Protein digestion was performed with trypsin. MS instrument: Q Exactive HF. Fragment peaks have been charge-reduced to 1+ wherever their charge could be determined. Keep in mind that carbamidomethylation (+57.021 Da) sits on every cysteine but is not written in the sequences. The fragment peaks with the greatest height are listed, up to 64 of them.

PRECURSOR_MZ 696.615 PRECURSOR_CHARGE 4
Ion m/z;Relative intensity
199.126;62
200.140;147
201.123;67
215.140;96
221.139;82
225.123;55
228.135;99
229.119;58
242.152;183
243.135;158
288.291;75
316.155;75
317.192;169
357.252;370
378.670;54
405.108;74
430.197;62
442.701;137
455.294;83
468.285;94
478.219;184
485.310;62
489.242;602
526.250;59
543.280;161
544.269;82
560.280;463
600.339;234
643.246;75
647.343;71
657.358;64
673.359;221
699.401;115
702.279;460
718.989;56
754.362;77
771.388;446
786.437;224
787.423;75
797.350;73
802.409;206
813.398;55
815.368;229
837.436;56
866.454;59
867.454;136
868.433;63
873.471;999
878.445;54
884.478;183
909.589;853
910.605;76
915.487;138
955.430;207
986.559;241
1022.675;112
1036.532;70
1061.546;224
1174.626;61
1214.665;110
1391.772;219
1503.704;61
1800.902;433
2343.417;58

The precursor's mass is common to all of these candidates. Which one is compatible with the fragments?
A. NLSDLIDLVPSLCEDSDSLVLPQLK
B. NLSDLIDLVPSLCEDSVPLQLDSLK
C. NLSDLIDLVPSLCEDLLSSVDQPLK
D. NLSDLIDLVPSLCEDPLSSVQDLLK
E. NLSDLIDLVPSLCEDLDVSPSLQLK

Selected: C, NLSDLIDLVPSLCEDLLSSVDQPLK. The number of matched b and y ions is 8 for A, 7 for B, 14 for C, 7 for D and 8 for E.

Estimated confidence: very high, 99%
Peak annotations:
* 357.252 = y3
* 485.310 = y4
* 600.339 = y5
* 699.401 = y6
* 786.437 = y7
* 873.471 = y8
* 986.559 = y9
* 1214.665 = y11
* 1800.902 = y16
* 228.135 = b2
* 430.197 = b4
* 543.280 = b5
* 771.388 = b7
* 884.478 = b8
* 468.285 = y4-NH3
* 526.250 = b5-NH3
* 754.362 = b7-NH3
* 866.454 = b8-H2O
* 867.454 = b8-NH3
* 200.140 = a2
* 405.108 = internal-CED
* 702.279 = internal-PSLCED